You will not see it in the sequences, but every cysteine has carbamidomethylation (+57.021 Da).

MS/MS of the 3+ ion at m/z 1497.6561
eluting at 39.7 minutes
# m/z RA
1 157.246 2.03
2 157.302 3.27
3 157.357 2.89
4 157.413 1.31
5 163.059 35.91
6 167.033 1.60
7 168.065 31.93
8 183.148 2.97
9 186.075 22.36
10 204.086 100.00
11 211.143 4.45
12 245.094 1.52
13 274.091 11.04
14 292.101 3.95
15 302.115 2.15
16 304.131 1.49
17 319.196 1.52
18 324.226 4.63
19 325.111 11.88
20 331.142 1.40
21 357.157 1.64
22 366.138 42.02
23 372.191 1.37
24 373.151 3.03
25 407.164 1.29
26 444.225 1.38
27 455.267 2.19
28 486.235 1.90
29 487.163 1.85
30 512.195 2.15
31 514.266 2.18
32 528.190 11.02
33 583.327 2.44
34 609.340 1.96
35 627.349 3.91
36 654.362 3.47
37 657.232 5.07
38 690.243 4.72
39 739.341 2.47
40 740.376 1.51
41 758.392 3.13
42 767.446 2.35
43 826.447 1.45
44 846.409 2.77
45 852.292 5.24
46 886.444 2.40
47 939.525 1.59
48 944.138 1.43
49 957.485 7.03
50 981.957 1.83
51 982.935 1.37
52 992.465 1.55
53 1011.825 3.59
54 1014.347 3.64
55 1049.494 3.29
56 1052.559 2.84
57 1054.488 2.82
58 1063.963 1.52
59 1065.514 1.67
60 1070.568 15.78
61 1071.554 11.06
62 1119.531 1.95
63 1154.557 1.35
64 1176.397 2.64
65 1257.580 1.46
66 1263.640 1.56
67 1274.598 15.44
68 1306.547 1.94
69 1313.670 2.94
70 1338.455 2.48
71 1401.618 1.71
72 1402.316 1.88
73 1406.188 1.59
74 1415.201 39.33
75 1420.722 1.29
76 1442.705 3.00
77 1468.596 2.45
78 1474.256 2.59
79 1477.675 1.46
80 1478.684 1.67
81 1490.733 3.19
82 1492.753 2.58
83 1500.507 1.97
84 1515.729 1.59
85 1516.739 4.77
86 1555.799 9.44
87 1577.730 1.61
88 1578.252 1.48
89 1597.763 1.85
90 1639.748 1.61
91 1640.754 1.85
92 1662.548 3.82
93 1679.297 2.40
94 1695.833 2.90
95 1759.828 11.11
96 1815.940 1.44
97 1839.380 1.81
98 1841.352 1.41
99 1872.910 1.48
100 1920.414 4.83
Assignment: MATPLLMQALPM[Oxidation]GALPQGPMQNATK with an N-glycan of about 1865 Da, composition not settled
Match confidence: high
Neutral mass: 4489.946 Da
Peak labels:
  319.20 y3
  846.41 y8
  304.13 b3
  514.27 b5
  627.35 b6
  758.39 b7
  886.44 b8
  957.49 b9
  1070.57 b10
  1442.71 b14
  1555.80 b15
  1054.49 y10-NH3
  1492.75 y15-CH4SO
  609.34 b6-H2O
  740.38 b7-H2O
  1052.56 b10-H2O
  168.07 HexNAc-2H2O oxonium
  186.08 HexNAc-H2O oxonium
  204.09 HexNAc oxonium
  366.14 HexHexNAc oxonium
  528.19 Hex2HexNAc oxonium
  1065.51 Y3+++
  1119.53 Y4+++
  1313.67 Y0++
  1415.20 Y1++
  1516.74 Y2++
  1597.76 Y3++
  1759.83 Y5++
  183.15 int. PL-CO
  211.14 int. PL
  245.09 int. PM[Oxidation]
  302.12 int. PM[Oxidation]G
  324.23 int. PLL
  331.14 int. MQA
  357.16 int. PMQ
  373.15 int. PM[Oxidation]GA
  444.23 int. LMQA
  455.27 int. PLLM
  486.24 int. PM[Oxidation]GAL
  583.33 int. PLLMQ
  654.36 int. PLLMQA

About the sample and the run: Enzyme used for proteolysis: trypsin. The experiment used HCD for fragmentation.